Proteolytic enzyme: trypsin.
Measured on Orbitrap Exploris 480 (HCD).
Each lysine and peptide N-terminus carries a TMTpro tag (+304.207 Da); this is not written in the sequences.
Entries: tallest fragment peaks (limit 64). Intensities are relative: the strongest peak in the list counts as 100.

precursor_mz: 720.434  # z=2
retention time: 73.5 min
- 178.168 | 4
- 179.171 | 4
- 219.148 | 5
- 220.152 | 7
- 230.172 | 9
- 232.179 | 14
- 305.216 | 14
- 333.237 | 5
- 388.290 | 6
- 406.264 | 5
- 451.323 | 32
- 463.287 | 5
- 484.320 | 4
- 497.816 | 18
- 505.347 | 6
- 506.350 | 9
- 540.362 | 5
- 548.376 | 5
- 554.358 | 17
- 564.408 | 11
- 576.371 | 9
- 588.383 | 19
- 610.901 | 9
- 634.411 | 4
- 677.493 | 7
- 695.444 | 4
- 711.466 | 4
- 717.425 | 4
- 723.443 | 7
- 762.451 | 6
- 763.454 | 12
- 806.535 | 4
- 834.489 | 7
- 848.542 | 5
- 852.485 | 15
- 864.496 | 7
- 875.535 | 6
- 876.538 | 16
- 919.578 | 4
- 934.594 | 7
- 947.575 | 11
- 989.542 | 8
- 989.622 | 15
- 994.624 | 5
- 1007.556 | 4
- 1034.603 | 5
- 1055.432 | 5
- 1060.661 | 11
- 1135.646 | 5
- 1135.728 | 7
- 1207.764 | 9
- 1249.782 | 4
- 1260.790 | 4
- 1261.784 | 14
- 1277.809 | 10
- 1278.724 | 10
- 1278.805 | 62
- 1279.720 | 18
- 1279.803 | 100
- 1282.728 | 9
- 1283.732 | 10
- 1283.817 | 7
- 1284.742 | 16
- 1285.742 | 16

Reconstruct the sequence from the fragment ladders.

The precursor at m/z 720.434 with charge 2+ has a neutral mass of 1438.853 Da.

y series (read from the C-terminus; start 19.018, water plus a proton):
y1 451.323: +432.305 = K(+304.21)
y2 588.383: +137.060 = H
y3 717.425: +129.042 = E
y4 864.496: +147.071 = F
y6 1034.603: +170.107 = tentatively A + V, or G + L/I, order unknown
Subtract the last y ion from the whole peptide (MH+): 405.26 = T with the terminal +304.21

The b ladder begins at 1.007 (a proton) and is read from the N-terminus:
b1 406.264: +405.257 = T with the terminal +304.21
b2 463.287: +57.023 = G
b3 576.371: +113.084 = L/I
b4 723.443: +147.072 = F
b5 852.485: +129.042 = E
b6 989.542: +137.057 = H
Whole peptide (MH+, less water) minus the last b ion: 432.31 = K(+304.21)

Peptide matched to the spectrum: TGLFEHK, computed mass 1438.843 Da. Caveat: nothing in these steps tells L from I.

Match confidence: firm, 99%
Peak annotations: [(305.216, "tag ion"), (406.264, "b1"), (451.323, "y1"), (463.287, "b2"), (548.376, "a3"), (576.371, "b3"), (588.383, "y2"), (695.444, "a4"), (717.425, "y3"), (723.443, "b4"), (852.485, "b5"), (864.496, "y4"), (989.542, "b6"), (1034.603, "y6")]